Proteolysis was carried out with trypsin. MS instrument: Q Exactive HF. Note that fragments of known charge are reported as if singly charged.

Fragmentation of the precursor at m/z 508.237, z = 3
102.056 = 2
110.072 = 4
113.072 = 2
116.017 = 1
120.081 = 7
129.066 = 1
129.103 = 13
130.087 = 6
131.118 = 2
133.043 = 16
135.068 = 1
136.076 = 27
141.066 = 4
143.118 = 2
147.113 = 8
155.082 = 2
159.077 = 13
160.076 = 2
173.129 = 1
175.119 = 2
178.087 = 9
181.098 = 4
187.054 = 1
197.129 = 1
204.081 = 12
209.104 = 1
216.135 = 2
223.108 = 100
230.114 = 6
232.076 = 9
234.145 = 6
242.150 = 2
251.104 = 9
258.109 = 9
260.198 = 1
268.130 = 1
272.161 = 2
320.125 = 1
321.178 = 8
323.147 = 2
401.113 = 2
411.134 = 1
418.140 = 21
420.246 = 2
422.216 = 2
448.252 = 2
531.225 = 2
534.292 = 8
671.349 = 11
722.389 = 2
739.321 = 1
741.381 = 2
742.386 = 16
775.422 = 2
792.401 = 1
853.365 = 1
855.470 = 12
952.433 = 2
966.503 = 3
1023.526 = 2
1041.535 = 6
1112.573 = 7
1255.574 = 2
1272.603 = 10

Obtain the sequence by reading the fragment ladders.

The 3+ precursor at m/z 508.237 corresponds to a neutral mass of 1521.689 Da.

The y-ion series, read from the C-terminus, with a start of 19.018 (water plus a proton):
y1 147.113: +128.095 = K
y2 234.145: +87.032 = S
y3 321.178: +87.033 = S
y4 420.246: +99.068 = V
y5 534.292: +114.046 = N
y6 671.349: +137.057 = H
y7 742.386: +71.037 = A
y8 855.470: +113.084 = L/I
y9 1041.535: +186.065 = E(+57.02)
y10 1112.573: +71.038 = A
y11 1272.603: +160.030 = C(+57.02)
Going from the last y ion to the whole peptide (MH+): 250.09 = perhaps S + Y (order unknown)

b series (read from the N-terminus; start 1.007, a proton):
b2 251.104: +250.097 = perhaps S + Y (order unknown)
b3 411.134: +160.030 = C(+57.02)

Putting the steps together: {250.097}C[+57.0215]AE[+57.0215]LAHNVSSK. This is not a full sequence. Each L may be isoleucine.

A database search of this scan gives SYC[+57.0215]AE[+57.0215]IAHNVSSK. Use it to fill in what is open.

Gap 250.097 -> SY (250.095)
The peptide's calculated mass is 1521.688 Da.

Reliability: 90%
Fragment matches: 223.108 is a2; 136.076 is imm. Y; 418.140 is internal-C[+57.0215]AE[+57.0215]; 133.043 is imm. C(cam); 742.386 is y7; 129.103 is y1-H2O; 855.470 is y8; 204.081 is internal-C[+57.0215]A-CO; 671.349 is y6; 1272.603 is y11; 258.109 is internal-AE[+57.0215]; 232.076 is internal-C[+57.0215]A; 251.104 is b2; 147.113 is y1; 321.178 is y3; 534.292 is y5; 1112.573 is y10; 1041.535 is y9; 234.145 is y2; 230.114 is internal-AE[+57.0215]-CO; 130.087 is y1-NH3; 110.072 is imm. H; 420.246 is y4; 216.135 is y2-H2O; 422.216 is internal-AHNV; 1255.574 is y11-NH3; 1023.526 is y9-H2O; 531.225 is internal-C[+57.0215]AE[+57.0215]I; 323.147 is internal-AHN; 209.104 is internal-AH; 411.134 is b3